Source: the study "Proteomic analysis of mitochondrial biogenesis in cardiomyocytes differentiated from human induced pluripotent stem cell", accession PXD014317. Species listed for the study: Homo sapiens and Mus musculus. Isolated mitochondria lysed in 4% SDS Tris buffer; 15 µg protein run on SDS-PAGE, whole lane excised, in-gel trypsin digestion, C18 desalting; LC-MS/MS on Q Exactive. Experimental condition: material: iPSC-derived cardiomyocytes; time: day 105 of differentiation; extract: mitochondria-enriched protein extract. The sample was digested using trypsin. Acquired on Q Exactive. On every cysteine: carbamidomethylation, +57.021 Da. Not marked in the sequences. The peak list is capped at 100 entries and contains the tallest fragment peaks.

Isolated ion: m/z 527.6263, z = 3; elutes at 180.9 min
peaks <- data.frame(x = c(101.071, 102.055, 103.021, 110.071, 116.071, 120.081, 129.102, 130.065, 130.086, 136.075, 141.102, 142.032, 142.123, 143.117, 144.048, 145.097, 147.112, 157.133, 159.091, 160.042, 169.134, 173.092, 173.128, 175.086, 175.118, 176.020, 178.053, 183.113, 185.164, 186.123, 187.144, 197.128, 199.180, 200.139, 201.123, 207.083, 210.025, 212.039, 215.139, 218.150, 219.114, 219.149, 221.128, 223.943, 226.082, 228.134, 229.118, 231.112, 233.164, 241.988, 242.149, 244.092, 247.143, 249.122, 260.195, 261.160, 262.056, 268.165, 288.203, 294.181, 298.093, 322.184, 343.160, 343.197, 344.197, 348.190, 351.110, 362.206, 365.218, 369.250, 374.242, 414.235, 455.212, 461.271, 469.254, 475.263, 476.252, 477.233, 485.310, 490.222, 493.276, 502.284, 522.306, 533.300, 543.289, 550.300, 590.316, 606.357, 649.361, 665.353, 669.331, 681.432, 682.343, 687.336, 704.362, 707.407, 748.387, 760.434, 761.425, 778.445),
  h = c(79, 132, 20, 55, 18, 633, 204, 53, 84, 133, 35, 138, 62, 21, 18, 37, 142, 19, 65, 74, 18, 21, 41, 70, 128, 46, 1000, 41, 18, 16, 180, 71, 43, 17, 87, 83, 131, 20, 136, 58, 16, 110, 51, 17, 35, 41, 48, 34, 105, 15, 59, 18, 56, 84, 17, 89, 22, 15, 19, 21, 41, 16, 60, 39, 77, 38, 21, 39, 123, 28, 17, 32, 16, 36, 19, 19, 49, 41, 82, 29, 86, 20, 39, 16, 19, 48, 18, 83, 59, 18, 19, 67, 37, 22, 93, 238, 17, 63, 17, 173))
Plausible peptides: {"ITFVENVATLQFAK": 0.99}
Mods: none
Chemical formula: C74H117N17O21
Monoisotopic mass: 1579.8610 Da
Precursor error: -2.5 ppm
Matched intensity: 46%
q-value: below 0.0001
Observed mass: 1579.857 Da
Explained peaks: 101.071 [immonium Q] | 102.055 [immonium E] | 120.081 [immonium F] | 129.102 [y1-18] | 130.086 [y1-17] | 147.112 [y1] | 183.113 [y3(2+)] | 187.144 [a2] | 197.128 [b2-18] | 200.139 [y2-18] | 201.123 [y2-17] | 215.139 [b2] | 218.150 [y2] | 247.143 [y4(2+)] | 343.160 [int. VEN] | 343.197 [int. TLQ] | 344.197 [b3-18] | 348.190 [y3-17] | 362.206 [b3] | 365.218 [y3] | 414.235 [int. ATLQ] | 461.271 [b4] | 475.263 [y4-18] | 476.252 [y4-17] | 477.233 [int. TFVE] | 493.276 [y4] | 590.316 [b5] | 606.357 [y5] | 687.336 [b6-17] | 704.362 [b6] | 707.407 [y6] | 760.434 [y7-18] | 761.425 [y7-17] | 778.445 [y7]